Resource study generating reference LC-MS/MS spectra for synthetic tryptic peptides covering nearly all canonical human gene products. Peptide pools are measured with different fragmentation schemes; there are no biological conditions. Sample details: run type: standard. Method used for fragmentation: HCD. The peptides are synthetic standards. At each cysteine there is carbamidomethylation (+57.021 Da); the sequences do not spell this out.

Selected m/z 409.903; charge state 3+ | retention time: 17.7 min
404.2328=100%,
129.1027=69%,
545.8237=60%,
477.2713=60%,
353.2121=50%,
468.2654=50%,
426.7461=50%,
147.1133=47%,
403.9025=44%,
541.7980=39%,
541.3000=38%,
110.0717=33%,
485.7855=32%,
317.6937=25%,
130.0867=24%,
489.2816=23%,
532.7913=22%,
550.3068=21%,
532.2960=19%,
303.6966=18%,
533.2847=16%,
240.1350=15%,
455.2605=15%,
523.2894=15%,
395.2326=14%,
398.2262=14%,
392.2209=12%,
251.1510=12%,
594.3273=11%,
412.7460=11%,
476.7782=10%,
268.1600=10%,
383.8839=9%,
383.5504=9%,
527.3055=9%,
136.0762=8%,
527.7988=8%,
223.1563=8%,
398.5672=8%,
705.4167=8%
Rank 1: HLRQVAFTQK (99%)
Formula: C55H90N18O14; Calculated mass: 1226.6884 Da; Share of listed intensity explained: 78%; Backbone bonds with an ion: 8 of 9; Neutral mass: 1226.687 Da; Order not shown by the fragments: R3-Q4
Fragment matches: 404.2328 [precursor-17^3+]; 129.1027 [y1-18]; 545.8237 [y9^2+]; 477.2713 [b8^2+]; 353.2121 [b6^2+]; 468.2654 [b8-18^2+]; 426.7461 [b7^2+]; 147.1133 [y1]; 403.9025 [precursor-18^3+]; 541.7980 [b9^2+ isotope]; 541.3000 [b9^2+]; 110.0717 [imm H]; 317.6937 [b5^2+]; 130.0867 [y1-17]; 489.2816 [y8^2+]; 532.7913 [b9-17^2+]; 532.2960 [b9-18^2+]; 523.2894 [y4]; 251.1510 [b2]; 594.3273 [y5]; 268.1600 [b4^2+]; 223.1563 [a2]; 705.4167 [b6]